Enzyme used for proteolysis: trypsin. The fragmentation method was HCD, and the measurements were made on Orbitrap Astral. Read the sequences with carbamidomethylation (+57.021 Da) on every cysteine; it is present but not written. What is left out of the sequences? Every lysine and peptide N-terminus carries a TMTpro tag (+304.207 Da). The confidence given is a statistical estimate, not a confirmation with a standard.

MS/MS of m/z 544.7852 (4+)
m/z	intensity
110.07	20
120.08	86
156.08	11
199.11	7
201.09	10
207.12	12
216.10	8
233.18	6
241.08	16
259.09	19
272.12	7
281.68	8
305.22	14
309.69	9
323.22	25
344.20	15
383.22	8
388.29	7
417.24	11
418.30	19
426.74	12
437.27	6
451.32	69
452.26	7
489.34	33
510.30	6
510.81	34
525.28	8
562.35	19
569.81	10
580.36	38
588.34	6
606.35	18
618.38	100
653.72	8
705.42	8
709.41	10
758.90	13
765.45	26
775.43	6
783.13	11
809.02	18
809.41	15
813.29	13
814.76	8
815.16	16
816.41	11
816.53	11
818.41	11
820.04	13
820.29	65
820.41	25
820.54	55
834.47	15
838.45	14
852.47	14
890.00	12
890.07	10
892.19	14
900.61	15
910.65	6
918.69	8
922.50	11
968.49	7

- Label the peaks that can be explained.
  y1+ = 451.32, y2+ = 580.36, y3+ = 709.41, y4+ = 838.45, b1+ = 418.30, b2+ = 489.34, b3+ = 618.38, b4+ = 765.45, b5+ = 852.47, y2-H2O+ = 562.35, y2-H2O++ = 281.68, b5-H2O+ = 834.47, int. AAE = 272.12, imm F = 120.08, cleaved tag = 305.22

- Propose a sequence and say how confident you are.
  LAEFSSQAAEEEEK
Est. probability: 99%

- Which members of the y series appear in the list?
  y1, y2, y3 and y4.

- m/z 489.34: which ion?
  That peak, m/z 489.34, is b2+: the first 2 residues (LA), charge 1+.

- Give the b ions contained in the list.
  b1, b2, b3, b4 and b5.

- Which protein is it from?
  Myosin-14 (MYH14, Q7Z406), residues 1025 to 1038.